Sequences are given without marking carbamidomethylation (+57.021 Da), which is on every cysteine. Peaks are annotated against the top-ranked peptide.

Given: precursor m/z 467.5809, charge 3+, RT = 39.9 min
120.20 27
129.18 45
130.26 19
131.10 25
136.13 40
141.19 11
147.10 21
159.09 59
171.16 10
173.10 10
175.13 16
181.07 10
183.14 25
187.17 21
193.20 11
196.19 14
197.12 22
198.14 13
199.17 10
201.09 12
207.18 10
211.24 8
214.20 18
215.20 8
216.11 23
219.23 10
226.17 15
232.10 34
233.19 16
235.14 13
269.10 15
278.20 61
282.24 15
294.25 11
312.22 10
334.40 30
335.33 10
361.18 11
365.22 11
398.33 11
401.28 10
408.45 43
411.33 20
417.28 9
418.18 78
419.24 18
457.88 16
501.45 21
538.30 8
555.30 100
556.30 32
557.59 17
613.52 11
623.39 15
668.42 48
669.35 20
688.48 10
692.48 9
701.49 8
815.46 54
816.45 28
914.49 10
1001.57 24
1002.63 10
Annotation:
175.13	y1
232.10	y2
361.18	y3
181.07	y3^2
418.18	y4
555.30	y5
278.20	y5^2
668.42	y6
815.46	y7
408.45	y7^2
914.49	y8
457.88	y8^2
1001.57	y9
501.45	y9^2
159.09	b2
214.20	y2-18
538.30	y5-17
269.10	b3-18
131.10	a2
120.20	Imm-F
419.24	y4+i
556.30	y5+i
669.35	y6+i
816.45	y7+i
1002.63	y9+i
Top candidate: ASQLSVFLHGEGR
Confidence in the match: 0.99
Other possibilities: none
Calculated monoisotopic mass: 1399.7208 Da
Mass error: +0.0 ppm
Bonds covered: 10 of 12
Precursor neutral mass: 1399.721 Da
Residues the ladder does not order: A1-S2, Q3-L4

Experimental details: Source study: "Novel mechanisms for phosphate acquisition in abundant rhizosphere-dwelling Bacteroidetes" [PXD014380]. Species sampled: Flavobacterium sp. 316. Conditions of this sample: strain: DSM2064 (UW101); treatment: phosphate replete; dose: 1.4 mM KH2PO4; medium: Minimal A medium with glucose. Digestion of the proteins employed trypsin. The spectra were recorded on Orbitrap Fusion ETD. MS2 resolution: low (0.5 m/z tolerance).